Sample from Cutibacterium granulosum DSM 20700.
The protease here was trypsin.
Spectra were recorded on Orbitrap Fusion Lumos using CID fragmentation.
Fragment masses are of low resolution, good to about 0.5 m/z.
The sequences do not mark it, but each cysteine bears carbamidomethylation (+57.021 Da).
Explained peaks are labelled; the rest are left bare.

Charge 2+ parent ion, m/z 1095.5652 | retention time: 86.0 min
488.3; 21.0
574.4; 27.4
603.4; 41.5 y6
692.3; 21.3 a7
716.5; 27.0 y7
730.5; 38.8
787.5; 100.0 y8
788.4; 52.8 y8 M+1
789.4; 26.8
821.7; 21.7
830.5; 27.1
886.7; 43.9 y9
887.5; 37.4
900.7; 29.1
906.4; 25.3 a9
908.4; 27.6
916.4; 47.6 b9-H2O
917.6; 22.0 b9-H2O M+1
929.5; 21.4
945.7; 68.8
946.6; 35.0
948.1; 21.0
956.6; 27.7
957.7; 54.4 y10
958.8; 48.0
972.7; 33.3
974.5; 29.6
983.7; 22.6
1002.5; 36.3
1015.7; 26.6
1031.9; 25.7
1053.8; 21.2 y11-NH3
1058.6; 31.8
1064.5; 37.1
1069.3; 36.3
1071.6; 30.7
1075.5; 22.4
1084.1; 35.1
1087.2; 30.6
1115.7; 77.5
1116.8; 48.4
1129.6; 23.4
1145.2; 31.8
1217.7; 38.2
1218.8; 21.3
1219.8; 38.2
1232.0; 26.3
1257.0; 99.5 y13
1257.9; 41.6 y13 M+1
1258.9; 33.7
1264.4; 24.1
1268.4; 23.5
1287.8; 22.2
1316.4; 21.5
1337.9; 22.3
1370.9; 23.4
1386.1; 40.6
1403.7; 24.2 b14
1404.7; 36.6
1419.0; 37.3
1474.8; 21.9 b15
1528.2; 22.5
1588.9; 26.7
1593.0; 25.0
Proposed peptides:
* SGETEDTTIADLAVALGTGQIK [fairly high]
PTMs: none
Theoretical neutral mass: 2189.1063 Da
Precursor mass error: +4.3 ppm
Intensity explained: 29%
Bonds covered: 6 of 21
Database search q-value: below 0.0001
Protein: Enolase (eno, U1F899)
Residues: 365-386
Species: Cutibacterium granulosum
Neutral mass: 2189.116 Da